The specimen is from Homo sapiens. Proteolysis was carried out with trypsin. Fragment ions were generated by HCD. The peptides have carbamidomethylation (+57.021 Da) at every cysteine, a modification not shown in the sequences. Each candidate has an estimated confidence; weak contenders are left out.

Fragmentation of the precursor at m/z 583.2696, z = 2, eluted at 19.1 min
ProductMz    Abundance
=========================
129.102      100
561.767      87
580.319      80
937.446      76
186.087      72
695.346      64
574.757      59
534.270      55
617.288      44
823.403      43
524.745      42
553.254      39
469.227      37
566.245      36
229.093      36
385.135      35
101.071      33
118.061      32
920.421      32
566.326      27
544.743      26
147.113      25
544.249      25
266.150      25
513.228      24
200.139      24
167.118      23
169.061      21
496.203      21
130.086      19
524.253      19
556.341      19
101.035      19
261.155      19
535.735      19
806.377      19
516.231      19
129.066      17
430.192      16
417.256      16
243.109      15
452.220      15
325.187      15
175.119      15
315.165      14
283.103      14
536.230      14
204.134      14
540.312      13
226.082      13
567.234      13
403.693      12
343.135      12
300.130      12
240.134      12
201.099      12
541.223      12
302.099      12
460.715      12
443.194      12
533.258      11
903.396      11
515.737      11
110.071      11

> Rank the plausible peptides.
(+43.01)-GQNQDYRGGK - confident

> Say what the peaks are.
| m/z | ion |
|---|---|
| 147.113 | y1 |
| 204.134 | y2 |
| 261.155 | y3 |
| 417.256 | y4 |
| 580.319 | y5 |
| 695.346 | y6 |
| 823.403 | y7 |
| 937.446 | y8 |
| 469.227 | y8(2+) |
| 533.258 | y9(2+) |
| 101.035 | b1 |
| 229.093 | b2 |
| 343.135 | b3 |
| 129.102 | y1-H2O |
| 130.086 | y1-NH3 |
| 806.377 | y7-NH3 |
| 403.693 | y7-NH3(2+) |
| 920.421 | y8-NH3 |
| 460.715 | y8-NH3(2+) |
| 524.253 | y9-H2O(2+) |
| 524.745 | y9-NH3(2+) |
| 201.099 | a2 |
| 574.757 | precursor-NH3(2+) |
| 101.071 | immonium Q |

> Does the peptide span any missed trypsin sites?
It contains 1, located after R7.

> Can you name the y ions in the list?
y1, y2, y3, y4, y5, y6, y7, y8 and y9.

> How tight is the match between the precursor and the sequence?
Theoretical m/z = 583.2709, thus error = -2.2 ppm.